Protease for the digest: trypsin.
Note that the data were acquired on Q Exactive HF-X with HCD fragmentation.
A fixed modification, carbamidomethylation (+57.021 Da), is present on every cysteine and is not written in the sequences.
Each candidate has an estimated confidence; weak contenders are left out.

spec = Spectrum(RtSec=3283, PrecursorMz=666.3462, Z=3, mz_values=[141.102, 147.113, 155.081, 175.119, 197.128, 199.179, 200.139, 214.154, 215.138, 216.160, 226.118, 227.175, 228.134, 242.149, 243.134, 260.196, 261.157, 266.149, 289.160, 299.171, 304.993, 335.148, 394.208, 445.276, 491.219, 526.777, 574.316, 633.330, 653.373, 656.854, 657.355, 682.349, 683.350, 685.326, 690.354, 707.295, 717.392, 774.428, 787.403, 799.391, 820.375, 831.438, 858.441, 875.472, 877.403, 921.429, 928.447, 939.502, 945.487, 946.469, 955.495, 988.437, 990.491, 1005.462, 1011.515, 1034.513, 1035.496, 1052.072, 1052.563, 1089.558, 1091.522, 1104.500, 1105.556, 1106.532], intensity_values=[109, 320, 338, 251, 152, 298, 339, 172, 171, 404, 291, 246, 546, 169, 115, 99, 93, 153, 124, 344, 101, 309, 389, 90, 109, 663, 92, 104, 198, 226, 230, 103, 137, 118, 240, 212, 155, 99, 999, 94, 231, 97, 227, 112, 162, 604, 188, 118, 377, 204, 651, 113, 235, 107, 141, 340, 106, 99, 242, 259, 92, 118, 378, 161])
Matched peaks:
787.403: y9
526.777: y12²⁺
955.495: y11
228.134: int GGL
394.208: y9²⁺
945.487: b8
226.118: int APG
175.119: y1
690.354: y8
858.441: y10
928.447: b8-NH3
717.392: b6
266.149: int PPA
633.330: y7
831.438: b7
Putative peptide: KVNDFLNNPPAPGSSGGGLR
Posterior probability: 90%
Theoretical neutral mass: 1996.0126 Da
Mass error: +2.1 ppm
Intensity explained: 36%
Bond coverage: 9 of 19
Stretches of unproven order: K1-L6, S14-L19